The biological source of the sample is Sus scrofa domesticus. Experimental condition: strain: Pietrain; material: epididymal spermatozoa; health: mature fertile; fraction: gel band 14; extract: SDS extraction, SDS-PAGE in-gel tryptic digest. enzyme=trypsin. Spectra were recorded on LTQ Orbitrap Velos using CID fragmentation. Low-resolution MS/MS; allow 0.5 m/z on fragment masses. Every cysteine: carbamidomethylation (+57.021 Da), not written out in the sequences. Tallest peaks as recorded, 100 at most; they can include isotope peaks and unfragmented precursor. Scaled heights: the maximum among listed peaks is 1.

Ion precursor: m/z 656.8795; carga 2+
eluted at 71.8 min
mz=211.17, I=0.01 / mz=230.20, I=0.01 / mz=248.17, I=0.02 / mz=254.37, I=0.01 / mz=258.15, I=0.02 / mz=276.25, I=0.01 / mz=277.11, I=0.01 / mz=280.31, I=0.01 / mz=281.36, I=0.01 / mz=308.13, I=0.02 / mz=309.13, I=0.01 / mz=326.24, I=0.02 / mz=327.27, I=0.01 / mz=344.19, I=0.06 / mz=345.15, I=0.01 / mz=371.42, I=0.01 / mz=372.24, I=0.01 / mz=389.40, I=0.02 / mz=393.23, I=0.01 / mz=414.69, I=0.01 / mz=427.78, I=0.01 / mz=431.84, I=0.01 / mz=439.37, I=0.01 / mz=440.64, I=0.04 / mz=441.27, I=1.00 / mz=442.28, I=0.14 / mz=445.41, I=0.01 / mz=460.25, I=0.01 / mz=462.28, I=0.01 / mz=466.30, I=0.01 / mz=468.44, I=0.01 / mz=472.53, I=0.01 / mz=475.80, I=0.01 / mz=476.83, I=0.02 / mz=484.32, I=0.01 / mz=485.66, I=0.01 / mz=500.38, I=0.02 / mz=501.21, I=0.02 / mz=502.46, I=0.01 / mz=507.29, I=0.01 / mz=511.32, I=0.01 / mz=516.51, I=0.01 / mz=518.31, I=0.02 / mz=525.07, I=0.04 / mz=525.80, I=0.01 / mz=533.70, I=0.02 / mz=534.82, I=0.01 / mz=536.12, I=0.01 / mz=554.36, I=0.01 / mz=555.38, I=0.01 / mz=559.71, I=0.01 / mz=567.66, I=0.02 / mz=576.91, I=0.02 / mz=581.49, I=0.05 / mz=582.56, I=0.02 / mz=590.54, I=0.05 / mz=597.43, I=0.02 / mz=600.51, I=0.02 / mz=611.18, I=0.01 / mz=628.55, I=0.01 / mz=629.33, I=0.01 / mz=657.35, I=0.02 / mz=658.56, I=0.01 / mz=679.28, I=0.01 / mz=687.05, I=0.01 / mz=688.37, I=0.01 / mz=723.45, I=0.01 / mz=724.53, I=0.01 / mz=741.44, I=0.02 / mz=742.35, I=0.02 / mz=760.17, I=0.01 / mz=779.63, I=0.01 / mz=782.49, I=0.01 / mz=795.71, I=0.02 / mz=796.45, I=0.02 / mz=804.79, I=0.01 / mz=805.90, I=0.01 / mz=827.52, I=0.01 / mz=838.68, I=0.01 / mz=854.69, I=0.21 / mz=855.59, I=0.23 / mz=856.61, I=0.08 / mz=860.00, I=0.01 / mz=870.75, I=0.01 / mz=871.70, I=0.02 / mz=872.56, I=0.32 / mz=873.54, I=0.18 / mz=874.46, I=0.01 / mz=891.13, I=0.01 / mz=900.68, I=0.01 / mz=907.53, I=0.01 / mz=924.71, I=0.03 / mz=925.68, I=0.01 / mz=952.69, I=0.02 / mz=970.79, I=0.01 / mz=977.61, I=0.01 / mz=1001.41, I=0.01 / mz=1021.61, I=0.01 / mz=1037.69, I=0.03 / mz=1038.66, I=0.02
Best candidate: QFIEKLLPPID (0.99)
Calculated monoisotopic mass: 1311.7438 Da
Explained intensity: 69%
Backbone bonds with an ion: 5 of 10
Source protein: Acyl-protein thioesterase 1 (LYPLA1, A0A0B8RTH9)
Residues: 220-230
Organism: Sus scrofa
Observed mass: 1311.744 Da
Ions assigned:
248.17	a2
258.15	b2-H2O
344.19	y3
441.27	y4
442.28	y4 iso1
590.54	b10²⁺
741.44	b6-H2O
854.69	b7-H2O
855.59	b7-NH3
856.61	b7-NH3 iso1
872.56	b7
873.54	b7 iso1
924.71	y8
925.68	y8 iso1
952.69	b8-NH3
1037.69	y9